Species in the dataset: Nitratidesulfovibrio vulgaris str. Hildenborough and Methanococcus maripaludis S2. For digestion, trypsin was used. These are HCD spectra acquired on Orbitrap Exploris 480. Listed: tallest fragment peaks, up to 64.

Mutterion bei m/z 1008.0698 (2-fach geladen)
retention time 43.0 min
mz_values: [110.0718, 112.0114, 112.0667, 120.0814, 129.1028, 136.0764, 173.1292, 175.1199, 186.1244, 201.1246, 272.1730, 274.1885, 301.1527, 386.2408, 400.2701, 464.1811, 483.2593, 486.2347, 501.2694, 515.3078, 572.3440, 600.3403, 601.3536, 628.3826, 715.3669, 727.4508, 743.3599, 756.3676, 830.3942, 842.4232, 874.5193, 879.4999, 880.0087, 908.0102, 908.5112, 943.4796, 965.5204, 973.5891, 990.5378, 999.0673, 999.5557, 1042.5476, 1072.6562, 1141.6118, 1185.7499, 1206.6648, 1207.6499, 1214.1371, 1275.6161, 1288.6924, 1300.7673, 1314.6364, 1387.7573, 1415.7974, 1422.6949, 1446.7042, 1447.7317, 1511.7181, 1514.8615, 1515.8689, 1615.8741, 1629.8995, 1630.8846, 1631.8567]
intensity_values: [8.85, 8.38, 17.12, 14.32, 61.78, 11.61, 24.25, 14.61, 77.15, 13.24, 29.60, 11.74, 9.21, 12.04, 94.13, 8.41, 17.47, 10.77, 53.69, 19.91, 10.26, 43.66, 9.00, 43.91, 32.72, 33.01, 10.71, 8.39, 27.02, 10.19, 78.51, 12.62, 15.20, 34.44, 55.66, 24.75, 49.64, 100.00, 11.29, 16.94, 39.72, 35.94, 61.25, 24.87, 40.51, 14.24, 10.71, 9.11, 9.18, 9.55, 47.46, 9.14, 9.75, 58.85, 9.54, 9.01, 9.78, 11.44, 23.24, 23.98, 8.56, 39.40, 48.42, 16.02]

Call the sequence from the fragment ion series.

From precursor m/z 1008.0698 and charge 2+, the neutral mass comes to 2014.125 Da.

The y series is read from the C-terminus and starts from water plus a proton (19.018):
y1 175.1199: +156.1021 = R
y2 272.1730: +97.0531 = P
y3 400.2701: +128.0971 = K
y5 628.3826: +228.1125 = perhaps D + L/I, or E + V, or M + P (order unknown)
y6 727.4508: +99.0682 = V
y7 874.5193: +147.0685 = F
y8 973.5891: +99.0698 = V
y9 1072.6562: +99.0671 = V
y10 1185.7499: +113.0937 = L/I
y11 1300.7673: +115.0174 = D
y12 1415.7974: +115.0301 = D
y13 1514.8615: +99.0641 = V
y14 1629.8995: +115.0380 = D
From the last y ion to the intact peptide (MH+): 385.23 = a gap, left open

For the b series, read from the N-terminus and start from a proton (1.007):
b2 201.1246: +200.1173 = perhaps L/I + S, or T + V (order unknown)
b4 386.2408: +185.1162 = perhaps G + K (order unknown)
b5 501.2694: +115.0286 = D
b6 600.3403: +99.0709 = V
b7 715.3669: +115.0266 = D
b8 830.3942: +115.0273 = D
b9 943.4796: +113.0854 = L/I
b10 1042.5476: +99.0680 = V
b11 1141.6118: +99.0642 = V
b12 1288.6924: +147.0806 = F
b13 1387.7573: +99.0649 = V
b15 1615.8741: +228.1168 = perhaps D + L/I, or E + V (order unknown)
Delta mass, final b ion to full peptide (MH+ minus water): 381.25 = a gap, left open

Partial sequence: <200.1173><185.1162>DVDDLVVFV<228.1168>KPR. Each L may be isoleucine.

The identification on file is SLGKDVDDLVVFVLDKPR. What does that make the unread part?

200.1173 = SL (calculated 200.116)
185.1162 = GK (calculated 185.116)
228.1168 = LD (calculated 228.111)
The whole peptide comes to 2014.110 Da, against 2014.125 measured.

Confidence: 99%
Matched peaks: {"120.0814": "immonium F", "173.1292": "a2", "175.1199": "y1", "186.1244": "int GK", "201.1246": "b2", "272.1730": "y2", "301.1527": "int GKD", "386.2408": "b4", "400.2701": "y3", "483.2593": "b5-H2O", "501.2694": "b5", "572.3440": "a6", "600.3403": "b6", "628.3826": "y5", "715.3669": "b7", "727.4508": "y6", "830.3942": "b8", "874.5193": "y7", "879.4999": "y15²⁺", "880.0087": "y15²⁺ iso1", "908.0102": "y16²⁺", "908.5112": "y16²⁺ iso1", "943.4796": "b9", "973.5891": "y8", "999.0673": "precursor-H2O²⁺", "999.5557": "precursor-NH3²⁺", "1042.5476": "b10", "1072.6562": "y9", "1141.6118": "b11", "1185.7499": "y10", "1288.6924": "b12", "1300.7673": "y11", "1387.7573": "b13", "1415.7974": "y12", "1514.8615": "y13", "1515.8689": "y13 iso1", "1615.8741": "b15", "1629.8995": "y14"}